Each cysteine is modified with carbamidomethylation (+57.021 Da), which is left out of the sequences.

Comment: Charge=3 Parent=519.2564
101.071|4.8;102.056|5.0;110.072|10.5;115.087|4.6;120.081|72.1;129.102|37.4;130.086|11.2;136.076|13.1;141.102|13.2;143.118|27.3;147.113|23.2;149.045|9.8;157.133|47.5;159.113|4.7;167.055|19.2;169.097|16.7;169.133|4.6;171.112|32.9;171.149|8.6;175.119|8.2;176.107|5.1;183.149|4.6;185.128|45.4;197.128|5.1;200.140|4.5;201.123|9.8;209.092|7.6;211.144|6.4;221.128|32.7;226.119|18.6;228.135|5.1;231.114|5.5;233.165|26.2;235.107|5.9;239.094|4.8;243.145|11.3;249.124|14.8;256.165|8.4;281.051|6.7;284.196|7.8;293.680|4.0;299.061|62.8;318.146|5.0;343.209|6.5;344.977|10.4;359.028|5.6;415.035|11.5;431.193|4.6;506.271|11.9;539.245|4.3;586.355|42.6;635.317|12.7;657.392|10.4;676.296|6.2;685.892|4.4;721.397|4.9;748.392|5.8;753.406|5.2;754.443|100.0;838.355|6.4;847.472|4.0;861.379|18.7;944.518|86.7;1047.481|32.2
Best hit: IFTFSVGQHNYDK (0.90)
Modified residues: none
Molecular formula: C72H102N18O21
Monoisotopic mass: 1554.7467 Da
Mass error: +0.4 ppm
Matched intensity: 26%
Backbone bonds with an ion: 5 of 12
Organism: Danio rerio
Observed mass: 1554.747 Da
Order not fixed by the main ion series: I1-F4, S5-V6, G7-Q8, N10-D12
Peaks accounted for:
- immonium Q, 101.071
- immonium H, 110.072
- immonium F, 120.081
- y(1)-18, 129.102
- y(1)-17, 130.086
- immonium Y, 136.076
- y(1), 147.113
- a(2), 233.165
- b(2)-18, 243.145
- y(7)(2+), 431.193
- y(4), 539.245
- y(5), 676.296
- y(7), 861.379
- y(9), 1047.481

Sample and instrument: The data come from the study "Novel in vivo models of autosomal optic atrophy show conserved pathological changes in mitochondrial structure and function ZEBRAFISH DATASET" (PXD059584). Material from Danio rerio was analysed. Proteolytic enzyme: trypsin. Measurements were performed with Q Exactive as the instrument. These are deconvoluted peaks, so an ion of higher charge, the precursor included, can appear at its 1+ m/z.